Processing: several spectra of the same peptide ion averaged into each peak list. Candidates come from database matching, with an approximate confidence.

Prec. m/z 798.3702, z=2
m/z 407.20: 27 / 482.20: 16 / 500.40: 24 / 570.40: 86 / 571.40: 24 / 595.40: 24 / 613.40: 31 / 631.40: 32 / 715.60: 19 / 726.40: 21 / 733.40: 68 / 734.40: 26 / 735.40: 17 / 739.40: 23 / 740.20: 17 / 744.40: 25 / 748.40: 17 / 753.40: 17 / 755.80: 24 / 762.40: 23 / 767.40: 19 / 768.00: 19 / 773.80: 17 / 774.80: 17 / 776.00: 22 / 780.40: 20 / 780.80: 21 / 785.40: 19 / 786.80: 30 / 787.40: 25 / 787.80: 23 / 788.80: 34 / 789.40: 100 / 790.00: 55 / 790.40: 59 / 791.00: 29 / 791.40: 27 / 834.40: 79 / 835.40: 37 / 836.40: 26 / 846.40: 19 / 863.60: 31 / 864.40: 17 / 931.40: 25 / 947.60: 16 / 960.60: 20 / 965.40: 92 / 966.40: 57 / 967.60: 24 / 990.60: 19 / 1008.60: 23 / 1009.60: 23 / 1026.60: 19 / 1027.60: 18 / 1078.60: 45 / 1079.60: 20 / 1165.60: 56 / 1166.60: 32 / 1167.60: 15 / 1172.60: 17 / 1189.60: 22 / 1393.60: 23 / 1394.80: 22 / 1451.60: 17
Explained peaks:
* 407.20 = y3
* 570.40 = y4
* 733.40 = y5
* 834.40 = y6
* 965.40 = y7
* 1078.60 = y8
* 1165.60 = y9
* 1393.60 = y11
* 631.40 = b6
* 762.40 = b7
* 863.60 = b8
* 1026.60 = b9
* 1189.60 = b10
* 500.40 = b5-H2O
* 613.40 = b6-H2O
* 744.40 = b7-H2O
* 1008.60 = b9-H2O
* 789.40 = p-H2O^2+
* 571.40 = y4 isotope
* 734.40 = y5 isotope
* 835.40 = y6 isotope
* 864.40 = b8 isotope
* 966.40 = y7 isotope
* 1079.60 = y8 isotope
* 1166.60 = y9 isotope
Best match: TTDLSLMTYYMEK
Confidence: firm, 99%
Alternatives: none
Share of listed intensity explained: 53%; Bonds covered: 8 of 12; Order not fixed by the main ion series: D3-L4, M11-K13

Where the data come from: The sample was obtained from Danio rerio. Precursors were fragmented using CID. MS2 resolution: low (0.5 m/z tolerance).